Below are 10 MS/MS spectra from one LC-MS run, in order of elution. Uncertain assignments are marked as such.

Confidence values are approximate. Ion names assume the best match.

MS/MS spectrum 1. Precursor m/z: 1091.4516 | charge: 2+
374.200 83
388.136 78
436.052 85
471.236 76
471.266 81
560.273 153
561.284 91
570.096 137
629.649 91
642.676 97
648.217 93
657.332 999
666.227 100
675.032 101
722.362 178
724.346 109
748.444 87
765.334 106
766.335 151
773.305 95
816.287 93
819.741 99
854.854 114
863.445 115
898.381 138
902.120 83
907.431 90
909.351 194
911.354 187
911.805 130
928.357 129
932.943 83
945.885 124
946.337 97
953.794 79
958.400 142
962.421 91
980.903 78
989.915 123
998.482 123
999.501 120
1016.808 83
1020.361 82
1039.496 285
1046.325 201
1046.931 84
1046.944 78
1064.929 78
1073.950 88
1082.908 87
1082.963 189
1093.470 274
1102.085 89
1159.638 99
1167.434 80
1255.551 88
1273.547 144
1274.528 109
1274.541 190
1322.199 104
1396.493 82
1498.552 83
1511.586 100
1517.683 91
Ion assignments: 560.27 y5+; 657.33 y6+; 1273.55 y11+; 388.14 b3+; 666.23 b5+; 909.35 b8+; 1167.43 b10+; 1046.93 b18++; 1255.55 y11-H2O+; 648.22 b5-H2O+; 980.90 b17-NH3++; 471.24 int. RQAD; 1274.54 y11+ iso1
Ranking:
1. EEEYDSGVEEDGWPRQADA - 0.90
Monoisotopic mass: 2180.8771 Da
Protein's organism: Mus musculus

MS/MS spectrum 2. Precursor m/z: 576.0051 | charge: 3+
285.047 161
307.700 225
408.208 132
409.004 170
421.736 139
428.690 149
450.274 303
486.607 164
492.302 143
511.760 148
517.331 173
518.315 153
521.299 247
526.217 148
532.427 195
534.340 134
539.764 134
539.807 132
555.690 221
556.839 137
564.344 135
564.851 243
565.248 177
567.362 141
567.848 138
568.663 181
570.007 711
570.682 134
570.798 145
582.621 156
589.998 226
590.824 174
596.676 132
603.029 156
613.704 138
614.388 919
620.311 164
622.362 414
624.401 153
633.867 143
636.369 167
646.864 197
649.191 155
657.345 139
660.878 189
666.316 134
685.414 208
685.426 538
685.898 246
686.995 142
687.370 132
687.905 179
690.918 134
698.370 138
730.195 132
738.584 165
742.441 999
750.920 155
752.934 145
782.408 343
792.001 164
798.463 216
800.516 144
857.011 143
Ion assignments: 517.33 y5+; 614.39 y6+; 307.70 y6++; 685.43 y7+; 564.34 y11++; 685.90 y13++; 742.44 y14++; 521.30 b9++; 782.41 b7-H2O+; 570.01 p-H2O+++
Ranking:
1. ELLKDNSKLAPALSVK - 0.90
Monoisotopic mass: 1725.0036 Da
Protein's organism: Mus musculus

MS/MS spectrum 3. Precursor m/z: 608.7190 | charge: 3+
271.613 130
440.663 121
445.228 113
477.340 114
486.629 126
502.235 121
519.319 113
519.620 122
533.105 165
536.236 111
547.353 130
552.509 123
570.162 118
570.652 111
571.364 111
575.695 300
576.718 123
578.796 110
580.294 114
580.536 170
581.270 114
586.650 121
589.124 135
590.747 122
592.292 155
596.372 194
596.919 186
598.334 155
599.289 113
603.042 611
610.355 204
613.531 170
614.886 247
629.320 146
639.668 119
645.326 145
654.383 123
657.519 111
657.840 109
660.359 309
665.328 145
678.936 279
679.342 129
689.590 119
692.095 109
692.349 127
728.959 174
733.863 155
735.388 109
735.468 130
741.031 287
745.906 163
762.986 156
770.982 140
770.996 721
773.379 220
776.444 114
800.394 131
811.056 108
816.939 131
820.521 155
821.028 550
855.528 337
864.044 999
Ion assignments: 571.36 y9++; 614.89 y10++; 678.94 y11++; 735.47 y12++; 771.00 y13++; 820.52 y14++; 547.35 y14+++; 864.04 y15++; 596.37 b6+; 855.53 y15-NH3++; 603.04 p-NH3+++
Ranking:
1. PSVALKSPRLRRVFVV - 0.90
Monoisotopic mass: 1823.1258 Da
Protein's organism: Mus musculus

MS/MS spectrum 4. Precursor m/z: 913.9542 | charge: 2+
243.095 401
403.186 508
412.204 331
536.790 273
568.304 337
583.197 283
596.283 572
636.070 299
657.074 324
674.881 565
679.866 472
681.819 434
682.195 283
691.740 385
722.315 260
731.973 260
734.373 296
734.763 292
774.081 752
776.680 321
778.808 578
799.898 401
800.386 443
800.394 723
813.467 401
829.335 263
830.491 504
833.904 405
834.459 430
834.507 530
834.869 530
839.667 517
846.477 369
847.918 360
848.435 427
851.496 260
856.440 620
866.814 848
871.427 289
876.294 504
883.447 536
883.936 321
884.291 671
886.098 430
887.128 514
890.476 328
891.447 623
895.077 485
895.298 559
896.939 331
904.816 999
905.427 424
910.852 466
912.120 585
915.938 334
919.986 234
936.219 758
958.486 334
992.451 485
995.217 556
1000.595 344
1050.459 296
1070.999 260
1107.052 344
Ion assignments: 403.19 y4+; 958.49 y8+; 799.90 y13++; 856.44 y14++; 568.30 b5+; 847.92 b14++; 905.43 p-NH3++; 800.39 y13++ iso1
Ranking:
1. DLPKNWDWRNVNGVN - 0.90
Monoisotopic mass: 1825.8860 Da
Protein's organism: Mus musculus

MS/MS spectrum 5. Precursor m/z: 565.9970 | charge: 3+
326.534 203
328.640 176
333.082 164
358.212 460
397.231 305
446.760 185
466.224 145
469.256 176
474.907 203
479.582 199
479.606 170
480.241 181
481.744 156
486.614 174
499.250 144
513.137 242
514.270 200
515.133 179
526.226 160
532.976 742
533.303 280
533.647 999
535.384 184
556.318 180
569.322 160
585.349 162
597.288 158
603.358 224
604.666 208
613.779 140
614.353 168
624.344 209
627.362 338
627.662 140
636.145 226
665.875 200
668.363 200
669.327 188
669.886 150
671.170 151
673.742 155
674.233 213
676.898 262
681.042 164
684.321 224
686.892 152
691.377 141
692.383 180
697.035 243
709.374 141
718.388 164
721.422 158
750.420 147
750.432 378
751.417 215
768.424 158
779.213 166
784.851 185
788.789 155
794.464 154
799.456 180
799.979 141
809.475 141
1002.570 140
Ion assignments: 358.21 y3+; 691.38 y6+; 627.36 y11++; 676.90 y12++; 750.43 y13++; 532.98 y14+++; 446.76 b8++; 669.89 b12++
Ranking:
1. VPFVGRVHIGYLPNK - 0.90
Monoisotopic mass: 1694.9620 Da
Protein's organism: Mus musculus

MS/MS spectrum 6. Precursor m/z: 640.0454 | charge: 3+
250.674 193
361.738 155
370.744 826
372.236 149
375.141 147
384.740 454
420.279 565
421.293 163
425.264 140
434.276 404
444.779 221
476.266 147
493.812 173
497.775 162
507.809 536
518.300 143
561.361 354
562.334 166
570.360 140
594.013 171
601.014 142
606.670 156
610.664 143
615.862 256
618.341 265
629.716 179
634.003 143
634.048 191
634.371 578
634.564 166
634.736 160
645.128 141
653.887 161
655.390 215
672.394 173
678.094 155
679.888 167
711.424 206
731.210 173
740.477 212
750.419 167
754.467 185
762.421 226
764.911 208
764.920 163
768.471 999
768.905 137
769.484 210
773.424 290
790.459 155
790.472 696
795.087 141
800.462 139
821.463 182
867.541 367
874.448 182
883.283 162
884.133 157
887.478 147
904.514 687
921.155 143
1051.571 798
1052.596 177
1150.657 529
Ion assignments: 561.36 y5+; 790.47 y7+; 904.51 y8+; 1051.57 y9+; 1150.66 y10+; 655.39 b6+; 768.47 b7+; 384.74 b7++; 867.54 b8+; 434.28 b8++; 507.81 b9++; 773.42 b14++; 672.39 y6-NH3+; 887.48 y8-NH3+; 425.26 b8-H2O++; 764.91 b14-NH3++; 821.46 b15-NH3++; 740.48 a7+; 634.05 p-H2O+++; 634.37 p-NH3+++
Ranking:
1. RIKAEGIVFNTQSTIKL - 0.90
Monoisotopic mass: 1917.1047 Da
Protein's organism: Mus musculus

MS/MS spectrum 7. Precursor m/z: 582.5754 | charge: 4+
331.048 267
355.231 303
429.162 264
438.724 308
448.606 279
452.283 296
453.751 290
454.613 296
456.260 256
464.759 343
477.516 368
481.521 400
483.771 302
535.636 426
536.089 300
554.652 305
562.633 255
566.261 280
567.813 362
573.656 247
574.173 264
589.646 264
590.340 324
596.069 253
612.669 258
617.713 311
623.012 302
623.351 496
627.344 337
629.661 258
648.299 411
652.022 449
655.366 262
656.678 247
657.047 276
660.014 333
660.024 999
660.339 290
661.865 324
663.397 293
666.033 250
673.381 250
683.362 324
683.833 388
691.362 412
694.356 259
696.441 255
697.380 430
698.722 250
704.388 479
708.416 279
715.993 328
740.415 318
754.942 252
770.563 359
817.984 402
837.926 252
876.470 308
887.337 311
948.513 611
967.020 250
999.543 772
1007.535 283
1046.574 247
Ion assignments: 876.47 b8+; 438.72 b8++; 697.38 b13++; 666.03 b18+++; 691.36 y6-H2O+; 1046.57 b19-NH3++
Ranking:
1. GKNDYVKALPGHLKPFETLLS - 0.60
2. anything else - 0.40

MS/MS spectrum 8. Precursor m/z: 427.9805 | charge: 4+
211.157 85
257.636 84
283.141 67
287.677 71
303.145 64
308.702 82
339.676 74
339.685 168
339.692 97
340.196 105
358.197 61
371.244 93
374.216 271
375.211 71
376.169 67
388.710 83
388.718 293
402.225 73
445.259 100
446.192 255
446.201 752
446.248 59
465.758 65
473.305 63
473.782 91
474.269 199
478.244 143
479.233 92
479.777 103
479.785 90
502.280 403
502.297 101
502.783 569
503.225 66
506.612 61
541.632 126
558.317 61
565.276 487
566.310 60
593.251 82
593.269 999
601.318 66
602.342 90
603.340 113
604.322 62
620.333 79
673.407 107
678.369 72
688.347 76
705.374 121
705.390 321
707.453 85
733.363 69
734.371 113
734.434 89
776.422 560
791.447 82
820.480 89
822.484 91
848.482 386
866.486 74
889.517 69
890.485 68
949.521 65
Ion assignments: 303.15 y2+; 558.32 y4+; 705.39 y5+; 776.42 y6+; 388.71 y6++; 889.52 y7+; 445.26 y7++; 502.28 y9++; 446.20 b4+; 593.27 b5+; 688.35 b6-H2O+; 565.28 a5+
Ranking:
1. SSRDFLGGLAFRVFH - 0.99
Monoisotopic mass: 1707.8845 Da
Protein's organism: Mus musculus

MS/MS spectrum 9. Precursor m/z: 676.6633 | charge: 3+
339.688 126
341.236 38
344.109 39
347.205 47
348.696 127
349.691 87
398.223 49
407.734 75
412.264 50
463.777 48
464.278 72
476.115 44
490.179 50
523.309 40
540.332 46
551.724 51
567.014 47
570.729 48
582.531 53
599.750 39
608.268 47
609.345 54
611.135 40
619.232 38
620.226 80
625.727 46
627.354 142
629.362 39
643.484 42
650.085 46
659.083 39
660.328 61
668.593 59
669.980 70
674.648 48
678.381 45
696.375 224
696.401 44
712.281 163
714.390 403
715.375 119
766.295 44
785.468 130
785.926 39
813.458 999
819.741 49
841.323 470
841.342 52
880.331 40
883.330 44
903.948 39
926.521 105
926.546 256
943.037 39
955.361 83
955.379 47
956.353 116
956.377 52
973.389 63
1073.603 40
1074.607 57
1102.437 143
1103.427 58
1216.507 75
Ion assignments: 955.38 y9+; 1102.44 y10+; 714.39 b7+; 813.46 b8+; 926.52 b9+; 1073.60 b10+; 696.38 b7-H2O+; 956.38 y9+ iso1
Ranking:
1. NLLSQTGVLFMASFGEGEE-(amid) - 0.60
2. anything else - 0.40

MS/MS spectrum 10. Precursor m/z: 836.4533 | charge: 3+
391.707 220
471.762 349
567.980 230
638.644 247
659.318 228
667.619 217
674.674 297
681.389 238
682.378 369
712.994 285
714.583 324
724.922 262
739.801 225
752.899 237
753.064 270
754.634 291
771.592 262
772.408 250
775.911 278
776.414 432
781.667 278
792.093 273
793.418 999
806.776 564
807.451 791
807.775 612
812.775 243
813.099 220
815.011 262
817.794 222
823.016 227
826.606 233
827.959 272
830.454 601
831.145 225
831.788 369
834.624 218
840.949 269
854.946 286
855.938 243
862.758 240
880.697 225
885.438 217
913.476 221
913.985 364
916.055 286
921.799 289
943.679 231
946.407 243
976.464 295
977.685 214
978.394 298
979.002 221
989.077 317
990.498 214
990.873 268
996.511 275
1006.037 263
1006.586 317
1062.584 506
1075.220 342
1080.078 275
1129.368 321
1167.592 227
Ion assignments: 793.42 y7+; 1062.58 y10+; 913.99 y17++; 1006.04 y19++; 812.78 y23+++; 681.39 b7+; 913.48 b18-H2O++; 830.45 p-H2O+++
Ranking:
1. APSQLALFSVSDKTGLVEFARSLA - 0.60
2. anything else - 0.40

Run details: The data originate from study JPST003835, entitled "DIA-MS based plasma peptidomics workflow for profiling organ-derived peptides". Origin (species): Mus musculus. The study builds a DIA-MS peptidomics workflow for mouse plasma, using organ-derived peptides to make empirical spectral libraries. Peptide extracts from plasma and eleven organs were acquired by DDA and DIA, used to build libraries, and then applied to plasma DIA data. The sample: material: liver; extract: endogenous peptide extract. There was no protease digestion in this experiment. The mass spectrometer used for acquisition was timsTOF HT.